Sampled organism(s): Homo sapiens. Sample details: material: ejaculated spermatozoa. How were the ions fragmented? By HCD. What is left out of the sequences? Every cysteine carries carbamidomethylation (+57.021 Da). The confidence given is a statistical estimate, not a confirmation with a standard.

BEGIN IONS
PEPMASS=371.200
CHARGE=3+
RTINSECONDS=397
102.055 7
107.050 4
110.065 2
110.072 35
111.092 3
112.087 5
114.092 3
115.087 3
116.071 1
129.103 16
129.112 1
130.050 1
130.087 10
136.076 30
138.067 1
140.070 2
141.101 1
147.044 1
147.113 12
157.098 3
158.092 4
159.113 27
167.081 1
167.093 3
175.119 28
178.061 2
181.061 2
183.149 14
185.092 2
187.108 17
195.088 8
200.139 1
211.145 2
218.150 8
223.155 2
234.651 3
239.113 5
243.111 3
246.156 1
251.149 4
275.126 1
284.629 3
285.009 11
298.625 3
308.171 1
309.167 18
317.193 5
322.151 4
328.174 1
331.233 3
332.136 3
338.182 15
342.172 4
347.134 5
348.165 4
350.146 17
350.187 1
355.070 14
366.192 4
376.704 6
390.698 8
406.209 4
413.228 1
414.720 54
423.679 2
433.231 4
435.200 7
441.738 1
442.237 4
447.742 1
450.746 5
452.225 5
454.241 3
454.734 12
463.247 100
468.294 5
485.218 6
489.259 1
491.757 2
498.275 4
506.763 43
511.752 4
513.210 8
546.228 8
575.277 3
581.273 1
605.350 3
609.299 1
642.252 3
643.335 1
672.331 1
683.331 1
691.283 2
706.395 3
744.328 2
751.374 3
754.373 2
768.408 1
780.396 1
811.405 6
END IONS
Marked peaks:
- y1 +R, 175.12
- y2 +A, 246.16
- y3 +A, 317.19
- y5 +EE, 575.28
- y6(2+) +R, 366.19
- y7(2+) +P, 414.72
- y8(2+) +P, 463.25
- y8(3+), 309.17
- y9(2+) +S, 506.76
- b2 +VS, 187.11
- y1-NH3, 158.09
- y7-NH3, 811.41
- y7-NH3(2+), 406.21
- y8-H2O(2+), 454.24
- y8-NH3(2+), 454.73
- a2, 159.11
- SP-CO internal, 157.10
- SP-H2O internal, 167.08
- SP internal, 185.09
- PPREE internal, 609.30
- immonium E, 102.06
- immonium R-NH3, 112.09
- immonium R, 129.11
Shortlist: {"VSPPREEAAR": 0.99}
Formula: C46H78N16O16 | Monoisotopic mass: 1110.5782 Da | Explained intensity: 48%